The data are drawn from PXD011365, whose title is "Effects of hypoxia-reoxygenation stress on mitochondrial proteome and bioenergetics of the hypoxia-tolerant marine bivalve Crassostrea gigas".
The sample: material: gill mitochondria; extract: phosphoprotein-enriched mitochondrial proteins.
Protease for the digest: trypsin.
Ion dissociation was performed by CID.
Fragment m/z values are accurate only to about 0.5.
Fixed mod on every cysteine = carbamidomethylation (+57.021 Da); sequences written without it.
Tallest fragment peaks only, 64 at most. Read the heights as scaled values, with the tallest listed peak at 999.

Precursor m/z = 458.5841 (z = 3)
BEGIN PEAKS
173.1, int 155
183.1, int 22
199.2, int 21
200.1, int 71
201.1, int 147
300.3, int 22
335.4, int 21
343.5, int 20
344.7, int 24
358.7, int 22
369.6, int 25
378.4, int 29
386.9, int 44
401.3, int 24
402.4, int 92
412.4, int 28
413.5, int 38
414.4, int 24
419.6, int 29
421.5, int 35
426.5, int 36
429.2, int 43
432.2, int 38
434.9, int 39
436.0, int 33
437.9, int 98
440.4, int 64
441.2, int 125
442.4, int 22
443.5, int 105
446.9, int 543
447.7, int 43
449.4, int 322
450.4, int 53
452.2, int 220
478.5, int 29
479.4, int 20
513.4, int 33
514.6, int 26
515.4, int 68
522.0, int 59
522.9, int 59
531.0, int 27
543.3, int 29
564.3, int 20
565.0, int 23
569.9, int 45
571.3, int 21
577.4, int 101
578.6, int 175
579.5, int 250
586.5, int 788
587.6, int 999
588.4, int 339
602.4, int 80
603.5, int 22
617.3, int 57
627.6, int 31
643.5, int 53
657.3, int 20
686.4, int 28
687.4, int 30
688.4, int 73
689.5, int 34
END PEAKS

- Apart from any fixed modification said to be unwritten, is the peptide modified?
  No, none.

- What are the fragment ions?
  515.4: y5; 602.4: y6; 587.6: y11^2+; 200.1: b2; 571.3: b5; 402.4: y4 or y8^2+; 603.5: y6 isotope

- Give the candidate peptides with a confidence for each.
  AQNKENSSLAALK, probability 0.99